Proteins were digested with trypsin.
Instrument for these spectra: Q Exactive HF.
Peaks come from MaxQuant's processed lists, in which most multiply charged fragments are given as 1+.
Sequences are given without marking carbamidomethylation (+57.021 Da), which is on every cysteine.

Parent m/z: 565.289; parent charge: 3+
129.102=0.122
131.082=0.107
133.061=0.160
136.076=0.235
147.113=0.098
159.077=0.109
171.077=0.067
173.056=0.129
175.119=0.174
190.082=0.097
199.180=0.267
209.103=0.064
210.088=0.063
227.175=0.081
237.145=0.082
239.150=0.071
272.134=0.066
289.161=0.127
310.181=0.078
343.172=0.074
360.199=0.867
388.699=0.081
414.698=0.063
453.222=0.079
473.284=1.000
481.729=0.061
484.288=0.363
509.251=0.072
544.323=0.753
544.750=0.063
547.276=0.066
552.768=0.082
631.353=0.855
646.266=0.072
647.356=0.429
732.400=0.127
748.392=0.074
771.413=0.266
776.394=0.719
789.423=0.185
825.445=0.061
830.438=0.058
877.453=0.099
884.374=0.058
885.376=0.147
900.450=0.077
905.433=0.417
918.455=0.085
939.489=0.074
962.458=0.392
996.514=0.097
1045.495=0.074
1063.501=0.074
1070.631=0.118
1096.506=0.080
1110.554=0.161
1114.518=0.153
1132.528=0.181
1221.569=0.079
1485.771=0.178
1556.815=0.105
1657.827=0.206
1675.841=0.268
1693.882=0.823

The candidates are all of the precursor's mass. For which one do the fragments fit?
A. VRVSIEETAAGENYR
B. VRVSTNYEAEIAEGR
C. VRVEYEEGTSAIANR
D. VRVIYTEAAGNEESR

C. For the b and y ions, the match counts are 1 for A, 1 for B, 20 for C and 1 for D.

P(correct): 99%
Explained peaks: 175.119: y1, 289.161: y2, 360.199: y3, 473.284: y4, 237.145: y4^2, 544.323: y5, 631.353: y6, 732.400: y7, 789.423: y8, 918.455: y9, 484.288: b4, 647.356: b5, 776.394: b6, 388.699: b6^2, 905.433: b7, 453.222: b7^2, 962.458: b8, 481.729: b8^2, 1063.501: b9, 1221.569: b11, 272.134: y2-NH3, 343.172: y3-NH3, 771.413: y8-H2O, 900.450: y9-H2O, 239.150: b2-NH3, 1045.495: b9-H2O, 1132.528: b10-H2O, 131.082: internal-GT-CO, 159.077: internal-GT, 136.076: imm Y